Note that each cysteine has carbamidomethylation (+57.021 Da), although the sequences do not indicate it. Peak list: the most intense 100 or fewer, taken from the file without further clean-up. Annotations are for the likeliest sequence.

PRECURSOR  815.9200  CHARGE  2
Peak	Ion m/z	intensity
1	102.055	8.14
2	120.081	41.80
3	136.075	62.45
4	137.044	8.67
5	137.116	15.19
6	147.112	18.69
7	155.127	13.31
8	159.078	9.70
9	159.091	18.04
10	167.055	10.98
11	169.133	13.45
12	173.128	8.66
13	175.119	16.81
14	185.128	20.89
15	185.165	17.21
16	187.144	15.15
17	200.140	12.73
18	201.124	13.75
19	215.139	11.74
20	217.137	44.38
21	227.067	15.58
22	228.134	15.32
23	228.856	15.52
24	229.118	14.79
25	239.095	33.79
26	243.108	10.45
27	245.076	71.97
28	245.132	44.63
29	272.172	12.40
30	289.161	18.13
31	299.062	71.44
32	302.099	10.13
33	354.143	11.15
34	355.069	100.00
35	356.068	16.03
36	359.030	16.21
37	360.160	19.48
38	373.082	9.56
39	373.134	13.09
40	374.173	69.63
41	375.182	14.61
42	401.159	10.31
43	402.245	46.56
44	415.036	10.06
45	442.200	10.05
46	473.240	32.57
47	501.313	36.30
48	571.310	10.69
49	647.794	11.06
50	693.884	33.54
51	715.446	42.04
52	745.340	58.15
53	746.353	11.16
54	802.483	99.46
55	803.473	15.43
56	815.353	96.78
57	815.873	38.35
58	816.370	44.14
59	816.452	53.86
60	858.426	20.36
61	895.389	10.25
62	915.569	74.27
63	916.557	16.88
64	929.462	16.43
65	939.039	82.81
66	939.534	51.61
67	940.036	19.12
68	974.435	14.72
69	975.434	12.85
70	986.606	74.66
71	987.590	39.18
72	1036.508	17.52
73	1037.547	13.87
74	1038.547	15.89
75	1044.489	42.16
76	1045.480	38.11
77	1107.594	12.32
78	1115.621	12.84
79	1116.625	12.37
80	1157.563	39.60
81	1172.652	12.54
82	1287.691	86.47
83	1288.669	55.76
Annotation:
y1 +R: 175.119
y2 +N: 289.161
y3 +L: 402.245
y4 +V: 501.313
y6 +TL: 715.446
y7 +S: 802.483
y8 +L: 915.569
y9 +A: 986.606
y10 +E: 1115.621
y11 +G: 1172.652
y12 +D: 1287.691
y13 2+ +V: 693.884
b2 +ED: 245.076
b2-H2O: 227.067
a1: 102.055
internal DGE: 302.099
internal DGEA: 373.134
y10 13C: 1116.625
Peptide call: EDVDGEALSTLVLNR
Certainty: secure
Mass error: +2.7 ppm
Stretches of unproven order: E1-D2, T10-L11
Further peaks fit a co-eluting peptide: IMEVIDAITTTAQSH (2+, m/z 815.41): y2 243.108, b2 245.132, b3 374.173, b4 473.240, y8 858.426, y10 1044.489

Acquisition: The sample derives from Homo sapiens. Fragmentation technique: HCD.